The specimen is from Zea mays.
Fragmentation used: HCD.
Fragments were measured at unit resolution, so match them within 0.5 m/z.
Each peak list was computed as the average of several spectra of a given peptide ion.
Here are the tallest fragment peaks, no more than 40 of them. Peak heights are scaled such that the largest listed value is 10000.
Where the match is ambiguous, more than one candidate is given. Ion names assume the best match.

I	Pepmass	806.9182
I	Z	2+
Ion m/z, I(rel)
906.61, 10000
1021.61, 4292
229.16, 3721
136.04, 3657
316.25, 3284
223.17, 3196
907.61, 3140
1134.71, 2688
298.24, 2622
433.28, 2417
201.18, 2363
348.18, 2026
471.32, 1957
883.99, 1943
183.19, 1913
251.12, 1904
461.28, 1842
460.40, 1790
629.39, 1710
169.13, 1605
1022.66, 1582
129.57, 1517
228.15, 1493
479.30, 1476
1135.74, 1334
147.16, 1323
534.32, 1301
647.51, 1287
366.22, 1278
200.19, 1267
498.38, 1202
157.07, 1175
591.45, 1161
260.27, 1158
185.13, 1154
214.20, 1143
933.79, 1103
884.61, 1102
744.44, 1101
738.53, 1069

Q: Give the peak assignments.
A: 136.04 [imm Y], 147.16 [y1], 201.18 [a2], 229.16 [b2], 260.27 [y2], 298.24 [b3-H2O], 316.25 [b3], 460.40 [y4], 461.28 [b4-H2O], 479.30 [b4], 591.45 [y5], 738.53 [y6], 906.61 [y8], 907.61 [y8 isotope], 1021.61 [y9], 1134.71 [y10], 1135.74 [y10 isotope]

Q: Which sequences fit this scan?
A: LDSYLDPAFMSIIK
Posterior probability: 99%
Other possibilities: none

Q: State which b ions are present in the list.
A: b2, b3 and b4.

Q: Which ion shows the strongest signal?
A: The signal at m/z 906.61 is annotated y8: the last 8 residues (PAFMSIIK), charge 1+.

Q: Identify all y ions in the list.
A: y1, y2, y4, y5, y6, y8, y9 and y10.

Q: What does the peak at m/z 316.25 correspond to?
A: The peak at m/z 316.25 comes from b3, that is, the first 3 residues (LDS), charge 1+.